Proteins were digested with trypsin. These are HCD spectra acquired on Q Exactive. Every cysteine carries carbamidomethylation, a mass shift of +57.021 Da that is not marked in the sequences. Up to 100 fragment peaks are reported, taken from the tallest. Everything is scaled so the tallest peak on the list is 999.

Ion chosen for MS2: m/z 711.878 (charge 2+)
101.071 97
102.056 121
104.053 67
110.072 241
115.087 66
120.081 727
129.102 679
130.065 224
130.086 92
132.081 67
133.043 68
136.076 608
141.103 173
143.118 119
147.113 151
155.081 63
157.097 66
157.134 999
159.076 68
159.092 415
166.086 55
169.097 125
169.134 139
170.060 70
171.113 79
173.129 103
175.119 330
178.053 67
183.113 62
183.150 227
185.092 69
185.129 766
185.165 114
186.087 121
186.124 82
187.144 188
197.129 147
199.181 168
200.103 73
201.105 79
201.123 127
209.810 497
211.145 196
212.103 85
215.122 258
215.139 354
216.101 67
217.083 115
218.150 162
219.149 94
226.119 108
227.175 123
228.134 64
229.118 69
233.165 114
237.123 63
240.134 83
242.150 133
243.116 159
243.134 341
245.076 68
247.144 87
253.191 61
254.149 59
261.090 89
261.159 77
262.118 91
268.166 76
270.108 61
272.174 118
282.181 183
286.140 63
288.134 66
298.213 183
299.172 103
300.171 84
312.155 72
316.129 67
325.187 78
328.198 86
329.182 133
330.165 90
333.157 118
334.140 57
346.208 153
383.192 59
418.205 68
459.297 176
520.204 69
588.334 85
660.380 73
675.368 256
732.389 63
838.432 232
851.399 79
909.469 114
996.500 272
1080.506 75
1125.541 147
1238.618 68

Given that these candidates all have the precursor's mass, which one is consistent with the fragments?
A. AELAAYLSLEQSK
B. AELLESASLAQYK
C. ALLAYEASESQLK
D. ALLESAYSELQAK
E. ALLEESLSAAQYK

The answer is D. Matched b and y ions by option: 2 for A, 2 for B, 6 for C, 13 for D and 6 for E.

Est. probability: 0.99
Peak annotations:
ion	m/z
Q immonium	101.071
E immonium	102.056
y1-H2O	129.102
y1-NH3	130.086
Y immonium	136.076
y1	147.113
a2	157.134
b2	185.129
y2-NH3	201.123
y2	218.150
b3	298.213
int(LES-H2O)	312.155
y3-H2O	328.198
y3-NH3	329.182
int(LES)	330.165
y3	346.208
y4	459.297
y5	588.334
y6	675.368
y7	838.432
y8	909.469
y9	996.500
y10	1125.541
y11	1238.618